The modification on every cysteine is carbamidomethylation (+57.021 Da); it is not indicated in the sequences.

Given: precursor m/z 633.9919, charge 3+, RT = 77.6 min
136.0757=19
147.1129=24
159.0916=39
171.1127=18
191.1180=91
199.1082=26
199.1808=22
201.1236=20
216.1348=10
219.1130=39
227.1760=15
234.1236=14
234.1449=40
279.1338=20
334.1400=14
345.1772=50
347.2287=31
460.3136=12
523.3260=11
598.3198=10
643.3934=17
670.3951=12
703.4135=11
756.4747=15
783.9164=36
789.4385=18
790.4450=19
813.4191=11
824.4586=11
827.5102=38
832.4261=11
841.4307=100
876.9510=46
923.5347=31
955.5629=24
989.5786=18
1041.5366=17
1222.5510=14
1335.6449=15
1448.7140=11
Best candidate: FADSFDRGTLSGWILSK
How sure: very strong
Mass error: +0.6 ppm | Explained intensity: 58% | Cleavages seen: 9 of 16 | Protein's organism: Homo sapiens | Precursor neutral mass: 1898.954 Da | Residues whose order the peaks leave open: S4-L10, G12-W13
Fragment annotation:
- 841.4307: y15++
- 191.1180: a2
- 876.9510: y16++
- 234.1449: y2
- 159.0916: Imm-W
- 219.1130: b2
- 783.9164: y14++
- 347.2287: y3
- 147.1129: y1
- 199.1808: int. IL-CO
- 201.1236: int. LS
- 790.4450: y7
- 227.1760: int. IL
- 334.1400: b3
- 460.3136: y4
- 832.4261: y15-H2O++
- 703.4135: y6
- 216.1348: y2-H2O

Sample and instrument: Organism(s): Homo sapiens. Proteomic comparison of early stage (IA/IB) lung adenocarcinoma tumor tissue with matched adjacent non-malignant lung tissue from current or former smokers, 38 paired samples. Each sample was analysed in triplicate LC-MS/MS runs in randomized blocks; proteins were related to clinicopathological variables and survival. Sample details: material: lung tissue; clinical group: lung adenocarcinoma tumor; method: nanoLC-MS/MS, Q Exactive Plus, data-dependent, label-free. Fragmented using HCD.